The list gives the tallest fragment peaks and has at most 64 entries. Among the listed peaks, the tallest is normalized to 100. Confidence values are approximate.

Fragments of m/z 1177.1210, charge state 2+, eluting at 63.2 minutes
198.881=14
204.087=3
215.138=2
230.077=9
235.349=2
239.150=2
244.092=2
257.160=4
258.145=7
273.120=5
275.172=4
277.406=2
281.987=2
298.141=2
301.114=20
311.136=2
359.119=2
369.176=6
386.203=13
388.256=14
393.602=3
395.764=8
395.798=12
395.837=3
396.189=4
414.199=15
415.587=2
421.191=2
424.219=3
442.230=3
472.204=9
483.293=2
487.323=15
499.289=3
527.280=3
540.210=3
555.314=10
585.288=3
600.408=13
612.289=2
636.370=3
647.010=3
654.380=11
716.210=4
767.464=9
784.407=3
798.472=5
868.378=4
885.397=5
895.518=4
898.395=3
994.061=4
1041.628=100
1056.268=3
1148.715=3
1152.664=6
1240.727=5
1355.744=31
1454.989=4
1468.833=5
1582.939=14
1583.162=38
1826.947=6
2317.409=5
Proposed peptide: GGDAILDDQIDAQPSGSIIVLQK, 0.99
Modifications: none
Mass error: +4.3 ppm
Intensity explained: 61%
Protein's organism: Schistosoma mansoni
Peak labels:
230.08: b3+
244.09: int(DQ)
257.16: y2-H2O+
258.15: y2-NH3+
273.12: a4+
275.17: y2+
301.11: b4+
359.12: int(DDQ)
386.20: a5+
388.26: y3+
396.19: b5-H2O+
414.20: b5+
442.23: int(PSGSI)
472.20: int(LDDQ)
487.32: y4+
499.29: a6+
527.28: b6+
555.31: int(PSGSII)
600.41: y5+
885.40: b9+
1041.63: y10+
1152.66: y11-NH3+
1240.73: y12+
1355.74: y13+
1468.83: y14+
1826.95: y17+

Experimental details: Sample origin: Schistosoma mansoni. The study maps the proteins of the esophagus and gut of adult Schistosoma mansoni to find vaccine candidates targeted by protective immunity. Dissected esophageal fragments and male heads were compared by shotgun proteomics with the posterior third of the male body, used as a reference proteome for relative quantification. Sample conditions: material: esophageal fragment; time: adult, 45 days after mouse infection. The protease used was trypsin.